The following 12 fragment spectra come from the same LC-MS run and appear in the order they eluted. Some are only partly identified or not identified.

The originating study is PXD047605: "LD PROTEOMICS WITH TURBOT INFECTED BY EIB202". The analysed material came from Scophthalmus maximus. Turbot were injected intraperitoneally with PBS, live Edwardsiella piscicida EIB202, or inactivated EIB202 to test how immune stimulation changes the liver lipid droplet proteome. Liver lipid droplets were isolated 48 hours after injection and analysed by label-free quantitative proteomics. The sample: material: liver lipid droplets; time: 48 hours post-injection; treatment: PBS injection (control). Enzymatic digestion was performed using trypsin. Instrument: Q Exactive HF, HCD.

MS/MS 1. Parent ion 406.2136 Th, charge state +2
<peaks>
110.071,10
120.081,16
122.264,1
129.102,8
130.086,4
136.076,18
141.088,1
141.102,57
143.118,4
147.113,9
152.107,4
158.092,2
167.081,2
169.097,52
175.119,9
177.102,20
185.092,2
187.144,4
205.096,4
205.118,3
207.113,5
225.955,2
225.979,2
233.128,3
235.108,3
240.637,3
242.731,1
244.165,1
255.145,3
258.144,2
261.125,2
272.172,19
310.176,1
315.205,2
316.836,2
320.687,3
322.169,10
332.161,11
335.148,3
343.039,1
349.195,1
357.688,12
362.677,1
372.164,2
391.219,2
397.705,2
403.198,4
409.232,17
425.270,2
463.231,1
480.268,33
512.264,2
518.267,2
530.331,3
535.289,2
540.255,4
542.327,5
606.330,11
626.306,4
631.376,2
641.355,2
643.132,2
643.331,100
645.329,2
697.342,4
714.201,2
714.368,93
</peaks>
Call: PAYAHPR
Probability correct: 99%
Lower-ranked matches: nothing close
Modified residues: none | Measured neutral mass: 810.413 Da | Specificity: one end was not made by the enzyme | Stretches of unproven order: none
Marked peaks: 175.119: y1; 272.172: y2; 409.232: y3; 480.268: y4; 240.637: y4++; 643.331: y5; 322.169: y5++; 714.368: y6; 357.688: y6++; 169.097: b2; 332.161: b3; 403.198: b4; 540.255: b5; 158.092: y1-NH3; 255.145: y2-NH3; 391.219: y3-H2O; 626.306: y5-NH3; 697.342: y6-NH3; 141.102: a2; 512.264: a5; 397.705: precursor-NH3++; 207.113: int AY-CO; 235.108: int AY; 372.164: int YAH; 110.071: H immonium; 136.076: Y immonium

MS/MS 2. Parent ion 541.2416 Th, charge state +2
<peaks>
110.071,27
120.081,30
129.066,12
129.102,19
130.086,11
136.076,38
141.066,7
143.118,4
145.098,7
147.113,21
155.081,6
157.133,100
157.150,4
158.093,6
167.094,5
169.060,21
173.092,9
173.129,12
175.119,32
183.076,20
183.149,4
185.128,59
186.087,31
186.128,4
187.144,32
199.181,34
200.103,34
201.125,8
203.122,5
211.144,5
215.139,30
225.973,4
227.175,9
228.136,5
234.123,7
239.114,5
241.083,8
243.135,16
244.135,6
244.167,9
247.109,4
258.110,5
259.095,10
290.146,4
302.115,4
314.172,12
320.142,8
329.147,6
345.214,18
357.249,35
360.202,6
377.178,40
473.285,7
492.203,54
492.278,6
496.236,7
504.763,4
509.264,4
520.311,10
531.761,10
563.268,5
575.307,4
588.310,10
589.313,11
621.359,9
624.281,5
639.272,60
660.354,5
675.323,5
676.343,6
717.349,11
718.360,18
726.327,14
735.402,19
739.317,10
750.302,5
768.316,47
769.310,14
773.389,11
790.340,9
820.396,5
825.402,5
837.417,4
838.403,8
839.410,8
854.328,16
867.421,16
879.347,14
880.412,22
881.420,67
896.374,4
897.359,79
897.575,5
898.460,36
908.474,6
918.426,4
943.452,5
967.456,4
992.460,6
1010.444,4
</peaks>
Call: ALEEFN(deam)SDR
Probability correct: 99%
Lower-ranked matches: nothing close
Modified residues: deamidation on N6 | Measured neutral mass: 1080.469 Da | Stretches of unproven order: none
Marked peaks: 175.119: y1; 290.146: y2; 377.178: y3; 492.203: y4; 639.272: y5; 320.142: y5++; 768.316: y6; 897.359: y7; 1010.444: y8; 185.128: b2; 314.172: b3; 158.093: y1-NH3; 750.302: y6-H2O; 879.347: y7-H2O; 157.133: a2; 120.081: F immonium

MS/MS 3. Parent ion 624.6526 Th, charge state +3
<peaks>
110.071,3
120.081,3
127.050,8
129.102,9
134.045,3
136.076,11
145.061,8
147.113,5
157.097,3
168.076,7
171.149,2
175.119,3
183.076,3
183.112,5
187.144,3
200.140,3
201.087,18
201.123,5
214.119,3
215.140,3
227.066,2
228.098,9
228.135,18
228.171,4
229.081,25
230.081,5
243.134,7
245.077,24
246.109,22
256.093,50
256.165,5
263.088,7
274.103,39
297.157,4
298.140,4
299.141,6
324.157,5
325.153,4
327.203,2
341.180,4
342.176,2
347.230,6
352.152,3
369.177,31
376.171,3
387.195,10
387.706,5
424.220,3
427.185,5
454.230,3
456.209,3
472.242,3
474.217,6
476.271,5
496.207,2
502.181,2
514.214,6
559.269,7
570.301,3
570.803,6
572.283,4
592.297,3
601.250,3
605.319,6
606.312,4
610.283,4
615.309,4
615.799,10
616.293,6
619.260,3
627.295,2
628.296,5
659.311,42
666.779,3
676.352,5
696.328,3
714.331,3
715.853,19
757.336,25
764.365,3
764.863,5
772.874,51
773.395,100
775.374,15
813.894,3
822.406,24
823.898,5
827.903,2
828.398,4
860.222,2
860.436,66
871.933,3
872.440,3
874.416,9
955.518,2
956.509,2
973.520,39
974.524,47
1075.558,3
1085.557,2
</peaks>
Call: GAVVNISSGAC(cam)C(cam)RPLPGR with an M+1 precursor
Probability correct: 90%
Lower-ranked matches: nothing close
Modified residues: carbamidomethylation on C11 and carbamidomethylation on C12 | Measured neutral mass: 1870.936 Da (M+1 peak) | Stretches of unproven order: G1-A2, G9-G17
Marked peaks: 175.119: y1; 572.283: y10++; 615.799: y11++; 659.311: y12++; 715.853: y13++; 772.874: y14++; 822.406: y15++; 871.933: y16++; 228.135: b3; 327.203: b4; 764.365: y14-NH3++; 813.894: y15-NH3++; 424.220: b5-NH3; 200.140: a3; 764.863: y14-NH3++ 13C; 872.440: y16++ 13C

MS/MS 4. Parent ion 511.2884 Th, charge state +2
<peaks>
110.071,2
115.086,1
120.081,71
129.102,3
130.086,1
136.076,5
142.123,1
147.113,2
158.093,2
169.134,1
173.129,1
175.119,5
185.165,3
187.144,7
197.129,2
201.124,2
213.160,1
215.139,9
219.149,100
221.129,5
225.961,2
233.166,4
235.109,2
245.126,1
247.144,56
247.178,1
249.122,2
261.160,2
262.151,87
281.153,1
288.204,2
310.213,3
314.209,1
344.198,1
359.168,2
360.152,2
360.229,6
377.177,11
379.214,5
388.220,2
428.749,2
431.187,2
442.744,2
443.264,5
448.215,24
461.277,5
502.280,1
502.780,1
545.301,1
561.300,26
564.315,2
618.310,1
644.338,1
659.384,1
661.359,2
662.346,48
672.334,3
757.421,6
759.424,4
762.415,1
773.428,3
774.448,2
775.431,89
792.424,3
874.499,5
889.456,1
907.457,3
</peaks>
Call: FVLTLAN(deam)SR
Probability correct: 99%
Lower-ranked matches: nothing close
Modified residues: deamidation on N7 | Measured neutral mass: 1020.562 Da | Stretches of unproven order: none
Marked peaks: 175.119: y1; 262.151: y2; 377.177: y3; 448.215: y4; 561.300: y5; 281.153: y5++; 662.346: y6; 775.431: y7; 388.220: y7++; 874.499: y8; 247.144: b2; 360.229: b3; 461.277: b4; 158.093: y1-NH3; 245.126: y2-NH3; 359.168: y3-H2O; 360.152: y3-NH3; 431.187: y4-NH3; 644.338: y6-H2O; 757.421: y7-H2O; 379.214: y7-H2O++; 428.749: y8-H2O++; 443.264: b4-H2O; 219.149: a2; 502.280: precursor-H2O++; 185.165: int VL-CO; 187.144: int LT-CO; 197.129: int LT-H2O; 213.160: int VL; 215.139: int LT; 314.209: int VLT; 120.081: F immonium

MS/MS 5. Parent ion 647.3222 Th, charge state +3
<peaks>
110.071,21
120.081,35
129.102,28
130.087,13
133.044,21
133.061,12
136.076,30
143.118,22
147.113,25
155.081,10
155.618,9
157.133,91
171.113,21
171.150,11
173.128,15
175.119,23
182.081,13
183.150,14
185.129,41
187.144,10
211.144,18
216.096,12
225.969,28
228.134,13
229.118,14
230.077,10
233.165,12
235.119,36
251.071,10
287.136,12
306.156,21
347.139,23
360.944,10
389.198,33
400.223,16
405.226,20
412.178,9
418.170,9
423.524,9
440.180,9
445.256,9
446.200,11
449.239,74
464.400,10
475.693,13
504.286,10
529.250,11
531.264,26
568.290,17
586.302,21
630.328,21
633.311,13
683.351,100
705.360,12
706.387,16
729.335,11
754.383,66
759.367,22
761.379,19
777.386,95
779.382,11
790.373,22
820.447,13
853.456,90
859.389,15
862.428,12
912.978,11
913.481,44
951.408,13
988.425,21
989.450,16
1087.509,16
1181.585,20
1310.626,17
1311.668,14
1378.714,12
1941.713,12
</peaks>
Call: AISGAMVEN(deam)GGVVAPHPLGY
Probability correct: 95%
Lower-ranked matches: nothing close
Modified residues: deamidation on N9 | Measured neutral mass: 1938.945 Da | Stretches of unproven order: A1-I2, S3-A5, N9-G11, P17-G19
Marked peaks: 182.081: y1; 449.239: y4; 586.302: y5; 683.351: y6; 754.383: y7; 853.456: y8; 1181.585: y12; 1310.626: y13; 705.360: y14++; 185.129: b2; 400.223: b5; 531.264: b6; 630.328: b7; 759.367: b8; 988.425: b11; 1087.509: b12; 157.133: a2; 143.118: int VA-CO; 171.113: int VA; 183.150: int PL-CO; 211.144: int PL; 216.096: int SGA; 229.118: int VE; 230.077: int N(deam)GG; 235.119: int PH; 306.156: int APH; 347.139: int SGAM; 405.226: int VAPH; 445.256: int PHPL; 110.071: H immonium; 136.076: Y immonium

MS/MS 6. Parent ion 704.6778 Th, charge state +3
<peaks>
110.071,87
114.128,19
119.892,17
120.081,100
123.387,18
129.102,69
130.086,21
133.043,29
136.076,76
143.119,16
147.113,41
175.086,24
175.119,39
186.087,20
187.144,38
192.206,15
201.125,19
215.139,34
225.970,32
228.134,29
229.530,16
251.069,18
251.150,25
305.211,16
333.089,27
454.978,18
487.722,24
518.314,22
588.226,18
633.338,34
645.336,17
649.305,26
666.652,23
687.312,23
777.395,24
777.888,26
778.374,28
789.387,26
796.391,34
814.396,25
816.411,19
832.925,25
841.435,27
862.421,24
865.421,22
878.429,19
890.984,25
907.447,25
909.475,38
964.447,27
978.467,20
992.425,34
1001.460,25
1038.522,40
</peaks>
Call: ERGETLQC(cam)VELYDVFPR with an M+1 precursor
Probability correct: 99%
Lower-ranked matches: nothing close
Modified residues: carbamidomethylation on C8 | Measured neutral mass: 2111.012 Da (M+1 peak) | Stretches of unproven order: E1-Q7, V14-P16
Marked peaks: 175.119: y1; 518.314: y4; 633.338: y5; 796.391: y6; 909.475: y7; 1038.522: y8; 649.305: y10++; 814.396: b7; 487.722: b8++; 778.374: y6-H2O; 120.081: F immonium; 133.043: C(cam) immonium; 136.076: Y immonium

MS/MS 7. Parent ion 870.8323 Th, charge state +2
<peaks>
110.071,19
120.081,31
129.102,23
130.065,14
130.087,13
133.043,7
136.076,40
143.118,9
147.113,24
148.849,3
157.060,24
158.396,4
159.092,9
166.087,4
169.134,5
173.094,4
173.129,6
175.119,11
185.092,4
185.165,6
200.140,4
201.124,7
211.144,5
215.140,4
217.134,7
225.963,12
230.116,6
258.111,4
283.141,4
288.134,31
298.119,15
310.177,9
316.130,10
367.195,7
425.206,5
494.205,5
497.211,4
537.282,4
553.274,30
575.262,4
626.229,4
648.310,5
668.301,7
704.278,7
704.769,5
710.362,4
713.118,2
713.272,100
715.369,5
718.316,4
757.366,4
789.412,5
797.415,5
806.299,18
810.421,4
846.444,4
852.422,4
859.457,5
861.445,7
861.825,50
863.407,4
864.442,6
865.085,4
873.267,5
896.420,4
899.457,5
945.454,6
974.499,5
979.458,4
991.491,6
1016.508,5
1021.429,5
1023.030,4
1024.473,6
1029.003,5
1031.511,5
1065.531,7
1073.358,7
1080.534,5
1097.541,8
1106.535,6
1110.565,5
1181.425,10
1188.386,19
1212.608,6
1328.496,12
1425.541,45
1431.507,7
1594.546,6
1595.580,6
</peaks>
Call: EWPFC(cam)TDDDWGYK with a sodium ion in place of a proton (+21.982 Da); the site is not settled
Probability correct: 90%
Lower-ranked matches: nothing close
Measured neutral mass: 1739.650 Da
Marked peaks: 147.113: y1; 310.177: y2; 367.195: y3; 553.274: y4; 668.301: y5; 1181.425: y9; 1328.496: y10; 1425.541: y11; 713.272: y11++; 806.299: y12++; 316.130: b2; 1073.358: b8; 1188.386: b9; 1431.507: b11; 1594.546: b12; 129.102: y1-H2O; 130.087: y1-NH3; 704.278: y11-H2O++; 704.769: y11-NH3++; 298.119: b2-H2O; 288.134: a2; 861.825: precursor-H2O++; 120.081: F immonium; 133.043: C(cam) immonium; 136.076: Y immonium; 159.092: W immonium

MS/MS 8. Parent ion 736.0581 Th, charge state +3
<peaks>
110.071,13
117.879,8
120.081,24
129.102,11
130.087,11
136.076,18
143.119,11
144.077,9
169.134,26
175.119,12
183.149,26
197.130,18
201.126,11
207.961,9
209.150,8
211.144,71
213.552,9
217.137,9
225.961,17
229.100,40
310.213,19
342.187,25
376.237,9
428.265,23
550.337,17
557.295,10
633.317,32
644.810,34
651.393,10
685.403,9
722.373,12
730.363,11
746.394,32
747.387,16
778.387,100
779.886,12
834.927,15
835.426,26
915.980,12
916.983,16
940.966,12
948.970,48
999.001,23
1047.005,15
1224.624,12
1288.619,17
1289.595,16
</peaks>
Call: IPVPMLPGLPM(ox)ANHGN(deam)YIVR
Probability correct: 80%
Lower-ranked matches: nothing close
Measured neutral mass: 2205.152 Da
Marked peaks: 175.119: y1; 550.337: y4; 722.373: y6; 1288.619: y11; 644.810: y11++; 778.387: y14++; 834.927: y15++; 948.970: y17++; 211.144: b2; 310.213: b3; 651.393: b6; 916.983: y17-CH4SO++; 183.149: a2; 169.134: int PV-CO; 197.130: int PV; 229.100: int PM; 342.187: int PML; 110.071: H immonium; 136.076: Y immonium; 835.426: y15++ 13C

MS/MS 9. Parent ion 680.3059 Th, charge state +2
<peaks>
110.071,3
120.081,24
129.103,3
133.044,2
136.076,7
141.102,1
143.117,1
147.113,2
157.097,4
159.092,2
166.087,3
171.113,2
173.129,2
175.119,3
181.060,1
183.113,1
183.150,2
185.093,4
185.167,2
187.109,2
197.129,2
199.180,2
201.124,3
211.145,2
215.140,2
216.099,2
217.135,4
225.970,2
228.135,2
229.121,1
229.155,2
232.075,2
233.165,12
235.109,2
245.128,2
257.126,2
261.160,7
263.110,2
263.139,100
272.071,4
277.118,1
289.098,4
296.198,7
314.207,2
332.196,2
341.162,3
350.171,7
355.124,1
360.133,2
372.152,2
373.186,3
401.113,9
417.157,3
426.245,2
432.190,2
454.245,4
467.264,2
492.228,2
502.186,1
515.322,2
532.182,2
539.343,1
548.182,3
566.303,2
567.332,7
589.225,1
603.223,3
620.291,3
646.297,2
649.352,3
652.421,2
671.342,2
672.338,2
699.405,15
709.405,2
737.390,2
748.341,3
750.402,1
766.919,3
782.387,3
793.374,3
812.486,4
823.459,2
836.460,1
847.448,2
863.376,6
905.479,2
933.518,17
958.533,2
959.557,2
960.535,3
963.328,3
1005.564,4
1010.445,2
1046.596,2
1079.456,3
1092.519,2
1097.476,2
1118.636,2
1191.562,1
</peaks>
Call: LFAC(cam)QQDFSPF
Probability correct: 99%
Lower-ranked matches: nothing close
Modified residues: carbamidomethylation on C4 | Measured neutral mass: 1358.597 Da | Specificity: one end was not made by the enzyme | Stretches of unproven order: L1-F2
Marked peaks: 166.087: y1; 263.139: y2; 350.171: y3; 261.160: b2; 332.196: b3; 492.228: b4; 620.291: b5; 748.341: b6; 863.376: b7; 1010.445: b8; 1097.476: b9; 245.128: y2-H2O; 1079.456: b9-H2O; 233.165: a2; 157.097: int SP-CO; 185.093: int SP; 232.075: int AC(cam); 235.109: int FS; 257.126: int QQ; 289.098: int C(cam)Q; 360.133: int AC(cam)Q; 372.152: int QQD; 417.157: int C(cam)QQ; 532.182: int C(cam)QQD; 120.081: F immonium; 133.044: C(cam) immonium

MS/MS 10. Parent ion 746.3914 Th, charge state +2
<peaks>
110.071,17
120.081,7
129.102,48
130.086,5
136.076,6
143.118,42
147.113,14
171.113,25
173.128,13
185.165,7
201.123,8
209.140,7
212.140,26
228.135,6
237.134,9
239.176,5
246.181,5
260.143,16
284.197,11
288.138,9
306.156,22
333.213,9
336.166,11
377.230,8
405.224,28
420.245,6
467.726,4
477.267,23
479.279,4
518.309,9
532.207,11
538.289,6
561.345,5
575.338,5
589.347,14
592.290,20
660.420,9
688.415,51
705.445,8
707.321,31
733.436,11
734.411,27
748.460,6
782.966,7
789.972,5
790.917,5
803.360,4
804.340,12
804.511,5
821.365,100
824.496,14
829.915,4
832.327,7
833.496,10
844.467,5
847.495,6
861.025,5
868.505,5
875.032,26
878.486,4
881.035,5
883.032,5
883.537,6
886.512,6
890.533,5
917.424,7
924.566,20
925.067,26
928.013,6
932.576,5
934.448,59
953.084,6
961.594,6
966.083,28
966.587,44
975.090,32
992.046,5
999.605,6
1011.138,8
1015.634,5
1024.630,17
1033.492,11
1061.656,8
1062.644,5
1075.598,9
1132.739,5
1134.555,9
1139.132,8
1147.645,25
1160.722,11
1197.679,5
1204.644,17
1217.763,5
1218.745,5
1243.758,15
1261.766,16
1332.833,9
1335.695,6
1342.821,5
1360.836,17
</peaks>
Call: (cam)-VMEDLLPVYIDK
Probability correct: 40%
Lower-ranked matches: nothing close
Measured neutral mass: 1490.768 Da
Marked peaks: 147.113: y1; 538.289: y4; 734.411: y6; 847.495: y7; 1075.598: y9; 1204.644: y10; 1335.695: y11; 288.138: b2; 532.207: b4; 130.086: y1-NH3; 129.102: a1; 260.143: a2; 136.076: Y immonium

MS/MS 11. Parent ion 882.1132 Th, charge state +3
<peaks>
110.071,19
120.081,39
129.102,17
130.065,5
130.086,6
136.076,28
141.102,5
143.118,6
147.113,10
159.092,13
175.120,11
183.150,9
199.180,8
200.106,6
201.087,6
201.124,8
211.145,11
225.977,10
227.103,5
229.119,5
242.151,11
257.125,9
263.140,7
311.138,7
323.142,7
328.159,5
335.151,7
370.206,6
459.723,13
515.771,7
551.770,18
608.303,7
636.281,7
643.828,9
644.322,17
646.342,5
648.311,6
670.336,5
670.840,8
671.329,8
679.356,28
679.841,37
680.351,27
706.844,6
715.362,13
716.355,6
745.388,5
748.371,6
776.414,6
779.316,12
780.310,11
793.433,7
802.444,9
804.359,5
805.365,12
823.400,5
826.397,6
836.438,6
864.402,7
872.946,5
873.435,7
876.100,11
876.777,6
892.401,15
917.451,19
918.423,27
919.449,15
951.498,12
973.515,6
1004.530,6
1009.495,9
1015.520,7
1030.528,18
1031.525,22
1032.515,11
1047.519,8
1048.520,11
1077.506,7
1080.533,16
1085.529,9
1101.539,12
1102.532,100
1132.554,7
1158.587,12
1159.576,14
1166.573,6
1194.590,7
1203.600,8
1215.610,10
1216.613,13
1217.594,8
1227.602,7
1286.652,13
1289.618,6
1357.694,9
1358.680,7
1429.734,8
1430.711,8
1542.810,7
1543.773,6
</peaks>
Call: HNAPDTPALLQ(deam)QAALPLLTNDNC(cam)R
Probability correct: 70%
Lower-ranked matches: HNAPDTPALLQQ(deam)AALPLLTNDNC(cam)R (prob. 20%); HN(deam)APDTPALLQQAALPLLTNDNC(cam)R (prob. 5%)
Too few site-determining ions to place the modification firmly.
Measured neutral mass: 2643.318 Da
Marked peaks under the best match: 175.120: y1; 335.151: y2; 779.316: y6; 892.401: y7; 1102.532: y9; 551.770: y9++; 1215.610: y10; 608.303: y10++; 1286.652: y11; 643.828: y11++; 1357.694: y12; 679.356: y12++; 323.142: b3; 636.281: b6; 804.359: b8; 917.451: b9; 1030.528: b10; 515.771: b10++; 1159.576: b11; 644.322: b12++; 1358.680: b13; 679.841: b13++; 1429.734: b14; 715.362: b14++; 1542.810: b15; 670.336: y12-H2O++; 670.840: b13-H2O++; 671.329: b13-NH3++; 706.844: b14-NH3++; 876.100: precursor-H2O+++; 183.150: int LP-CO; 211.145: int LP; 110.071: H immonium; 1031.525: b10 13C; 1216.613: y10 13C

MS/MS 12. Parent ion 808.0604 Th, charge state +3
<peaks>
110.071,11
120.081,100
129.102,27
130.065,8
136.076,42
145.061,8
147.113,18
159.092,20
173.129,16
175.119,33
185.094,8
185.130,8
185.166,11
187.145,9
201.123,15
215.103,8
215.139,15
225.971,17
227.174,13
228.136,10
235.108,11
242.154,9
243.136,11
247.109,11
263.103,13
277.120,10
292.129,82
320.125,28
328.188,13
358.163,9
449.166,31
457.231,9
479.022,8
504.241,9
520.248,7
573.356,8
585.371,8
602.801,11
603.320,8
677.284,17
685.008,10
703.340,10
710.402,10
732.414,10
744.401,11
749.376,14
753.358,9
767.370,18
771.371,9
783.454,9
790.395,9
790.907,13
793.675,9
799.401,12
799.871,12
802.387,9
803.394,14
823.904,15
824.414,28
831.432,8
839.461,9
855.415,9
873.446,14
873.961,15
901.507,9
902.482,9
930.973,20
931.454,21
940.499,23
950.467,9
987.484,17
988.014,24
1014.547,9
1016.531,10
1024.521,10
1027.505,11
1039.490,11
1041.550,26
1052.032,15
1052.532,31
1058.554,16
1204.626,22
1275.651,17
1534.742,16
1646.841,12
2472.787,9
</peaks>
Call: (cam)-DFELDVLEEAYTTEHWLVR
Probability correct: 65%
Lower-ranked matches: D(cam)FELDVLEEAYTTEHWLVR (prob. 5%)
Too few site-determining ions to place the modification firmly.
Measured neutral mass: 2421.159 Da
Marked peaks under the best match: 175.119: y1; 573.356: y4; 710.402: y5; 839.461: y6; 940.499: y7; 1041.550: y8; 1204.626: y9; 602.801: y9++; 1275.651: y10; 767.370: y12++; 1646.841: y13; 823.904: y13++; 873.446: y14++; 930.973: y15++; 987.484: y16++; 1052.032: y17++; 320.125: b2; 449.166: b3; 677.284: b5; 1024.521: y8-NH3; 145.061: a1; 292.129: a2; 802.387: precursor-NH3+++; 215.103: int DV; 215.139: int EL-CO; 235.108: int AY; 243.136: int EL; 277.120: int FE; 328.188: int LDV; 358.163: int ELD; 457.231: int ELDV; 110.071: H immonium; 120.081: F immonium; 136.076: Y immonium; 159.092: W immonium; 1052.532: y17++ 13C